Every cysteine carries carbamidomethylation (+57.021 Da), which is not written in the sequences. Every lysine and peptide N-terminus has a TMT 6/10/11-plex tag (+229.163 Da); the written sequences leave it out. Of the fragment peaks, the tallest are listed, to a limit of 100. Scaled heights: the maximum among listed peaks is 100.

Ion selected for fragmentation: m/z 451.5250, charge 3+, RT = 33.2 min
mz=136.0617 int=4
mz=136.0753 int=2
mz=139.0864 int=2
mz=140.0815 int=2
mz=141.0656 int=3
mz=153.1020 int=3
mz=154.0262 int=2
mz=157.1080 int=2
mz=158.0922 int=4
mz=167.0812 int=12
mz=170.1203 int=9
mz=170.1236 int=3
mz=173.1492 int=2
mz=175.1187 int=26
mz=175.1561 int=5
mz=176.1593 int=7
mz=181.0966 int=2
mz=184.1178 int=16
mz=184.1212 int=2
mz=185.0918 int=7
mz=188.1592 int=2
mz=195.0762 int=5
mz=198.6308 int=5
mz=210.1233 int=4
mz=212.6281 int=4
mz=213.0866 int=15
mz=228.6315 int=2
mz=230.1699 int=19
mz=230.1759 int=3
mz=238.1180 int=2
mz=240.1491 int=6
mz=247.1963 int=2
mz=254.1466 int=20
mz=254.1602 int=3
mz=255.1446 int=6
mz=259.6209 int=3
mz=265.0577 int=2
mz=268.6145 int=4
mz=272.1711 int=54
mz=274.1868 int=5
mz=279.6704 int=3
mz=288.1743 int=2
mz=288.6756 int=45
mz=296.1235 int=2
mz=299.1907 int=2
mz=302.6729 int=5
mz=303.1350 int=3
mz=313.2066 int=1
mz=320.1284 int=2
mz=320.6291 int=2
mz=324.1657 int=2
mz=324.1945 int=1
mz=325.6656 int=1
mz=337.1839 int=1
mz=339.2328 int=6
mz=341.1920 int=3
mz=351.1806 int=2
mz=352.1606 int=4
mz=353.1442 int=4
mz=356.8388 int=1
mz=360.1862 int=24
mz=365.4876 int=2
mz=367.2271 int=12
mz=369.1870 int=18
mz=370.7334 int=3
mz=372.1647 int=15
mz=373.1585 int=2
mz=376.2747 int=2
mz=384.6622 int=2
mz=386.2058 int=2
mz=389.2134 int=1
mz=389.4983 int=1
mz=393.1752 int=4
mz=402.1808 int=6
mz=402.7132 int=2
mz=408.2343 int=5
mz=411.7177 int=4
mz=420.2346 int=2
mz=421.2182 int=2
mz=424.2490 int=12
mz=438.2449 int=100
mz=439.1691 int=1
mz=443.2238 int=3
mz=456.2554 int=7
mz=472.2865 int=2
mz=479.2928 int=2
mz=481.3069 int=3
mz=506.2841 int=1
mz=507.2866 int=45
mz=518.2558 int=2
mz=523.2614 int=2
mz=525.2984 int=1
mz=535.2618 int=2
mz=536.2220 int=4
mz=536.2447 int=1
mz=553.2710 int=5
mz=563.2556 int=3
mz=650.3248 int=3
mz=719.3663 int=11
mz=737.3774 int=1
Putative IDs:
1) HGT[Phospho]PDPS[Phospho]PR (prob. 99%)
Mods: phosphorylation on T3 and phosphorylation on S7
Formula: C48[13C]4H84N15[15N]O22P2
Explained intensity: 60%
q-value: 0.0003
Order taken from the database: P4-D5
Peak annotations: 438.2449 = y4-H3PO4, 272.1711 = y2, 507.2866 = b3-H3PO4, 175.1187 = y1, 360.1862 = b5-H3PO4++, 254.1466 = b3-H3PO4++, 230.1699 = tag ion, 184.1178 = b1++, 213.0866 = internal PD, 424.2490 = b2, 367.2271 = b1, 719.3663 = b5-H3PO4, 185.0918 = internal PD-CO, 255.1446 = y2-NH3, 339.2328 = a1, 302.6729 = b4-H3PO4++, 553.2710 = y5-H3PO4, 268.6145 = y4++, 536.2220 = y4, 212.6281 = b2++, 158.0922 = y1-NH3, 341.1920 = y3-H3PO4, 650.3248 = y6-H3PO4, 254.1602 = y2-H2O, 303.1350 = b3++, 265.0577 = internal PS[Phospho], 157.1080 = y1-H2O, 439.1691 = y3, 325.6656 = y6-H3PO4++

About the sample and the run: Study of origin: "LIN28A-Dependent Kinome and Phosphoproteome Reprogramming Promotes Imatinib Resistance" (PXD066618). organism=Homo sapiens. The study compares the proteome and phosphoproteome of the K562 chronic myeloid leukemia cell line with an imatinib-resistant derivative (ImR), cultured with or without imatinib, to find mediators of tyrosine kinase inhibitor resistance. Further TMT plexes compare ImR cells with LIN28A shRNA knockdown against scrambled control, and K562 cells overexpressing LIN28A against empty vector. Each run is a high-pH fraction of one multiplexed TMT-11plex pool, so conditions are mixed within each run. Experimental condition: material: cells; medium: IMDM with GlutaMAX and 10% fetal bovine serum; extract: pSer/pThr phosphopeptides (Ti4+-IMAC). Protease: trypsin. Which instrument and fragmentation? Q Exactive Plus and HCD.